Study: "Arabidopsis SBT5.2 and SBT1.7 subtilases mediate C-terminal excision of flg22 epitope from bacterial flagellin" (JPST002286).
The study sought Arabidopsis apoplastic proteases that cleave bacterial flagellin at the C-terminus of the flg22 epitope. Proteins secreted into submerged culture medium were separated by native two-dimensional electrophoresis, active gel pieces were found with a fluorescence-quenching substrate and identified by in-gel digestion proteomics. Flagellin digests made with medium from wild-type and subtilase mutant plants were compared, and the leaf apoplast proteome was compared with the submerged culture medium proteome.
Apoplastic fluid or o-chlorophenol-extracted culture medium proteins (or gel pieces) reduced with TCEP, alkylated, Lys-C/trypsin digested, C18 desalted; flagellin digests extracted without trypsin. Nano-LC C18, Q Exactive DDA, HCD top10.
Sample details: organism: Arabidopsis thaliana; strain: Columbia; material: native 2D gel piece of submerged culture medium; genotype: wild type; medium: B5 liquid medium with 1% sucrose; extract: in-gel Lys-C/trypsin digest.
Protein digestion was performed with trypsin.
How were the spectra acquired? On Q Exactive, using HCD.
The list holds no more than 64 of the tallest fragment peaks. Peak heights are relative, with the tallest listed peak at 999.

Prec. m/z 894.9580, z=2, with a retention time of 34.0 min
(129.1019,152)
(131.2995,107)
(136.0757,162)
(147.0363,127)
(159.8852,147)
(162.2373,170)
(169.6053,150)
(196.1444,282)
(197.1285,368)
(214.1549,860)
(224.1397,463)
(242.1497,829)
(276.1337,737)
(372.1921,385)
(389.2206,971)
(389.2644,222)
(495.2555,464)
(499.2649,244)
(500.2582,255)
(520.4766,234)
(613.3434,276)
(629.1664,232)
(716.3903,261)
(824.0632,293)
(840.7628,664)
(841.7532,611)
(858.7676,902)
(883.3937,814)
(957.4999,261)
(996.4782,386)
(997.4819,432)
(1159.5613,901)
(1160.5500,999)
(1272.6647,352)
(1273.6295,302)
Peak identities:
495.2555	y4
883.3937	y7
996.4782	y8
1159.5613	y9
242.1497	b2
389.2206	b3
129.1019	y1-H2O
224.1397	b2-H2O
372.1921	b3-NH3
499.2649	b4-H2O
500.2582	b4-NH3
613.3434	b5-NH3
214.1549	a2
276.1337	internal-FQ
136.0757	immonium Y
997.4819	y8 M+1
Peptide call: QLFQIYIC(cam)LDNYAK
Assignment confidence: fairly high, 90%
Modified residues: carbamidomethylation on C8 | Molecular formula: C83H125N19O23S | Monoisotopic mass: 1787.8916 Da | Precursor error: +5.5 ppm | Bond coverage: 6 of 13 | Measured neutral mass: 1787.901 Da